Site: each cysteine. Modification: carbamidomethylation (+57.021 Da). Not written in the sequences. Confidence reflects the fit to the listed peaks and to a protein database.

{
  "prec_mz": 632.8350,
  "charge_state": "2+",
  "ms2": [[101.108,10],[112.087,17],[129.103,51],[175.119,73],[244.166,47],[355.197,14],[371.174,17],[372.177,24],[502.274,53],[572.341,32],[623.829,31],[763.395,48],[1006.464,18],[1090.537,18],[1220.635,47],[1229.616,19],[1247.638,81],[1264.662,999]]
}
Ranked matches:
1) KISTPVDVNNR with a sodium ion in place of a proton (+21.982 Da) (unlocalised): tentative, 40%
Neutral mass: 1263.655 Da
Peaks accounted for: [(175.119, "y(1)"), (502.274, "y(4)"), (763.395, "b(7)"), (1090.537, "b(10)"), (1006.464, "y(9)-NH3"), (101.108, "a(1)"), (623.829, "p-H2O²⁺"), (1264.662, "p"), (112.087, "immonium R-NH3")]

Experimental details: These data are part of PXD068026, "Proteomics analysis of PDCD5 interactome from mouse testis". Source species: Mus musculus. The sample: material: testis; genotype: wild type; extract: PDCD5 immunoprecipitate. Peptides were generated by digestion with trypsin. The instrument used was Q Exactive Plus. These are deconvoluted peaks, so an ion of higher charge, the precursor included, can appear at its 1+ m/z.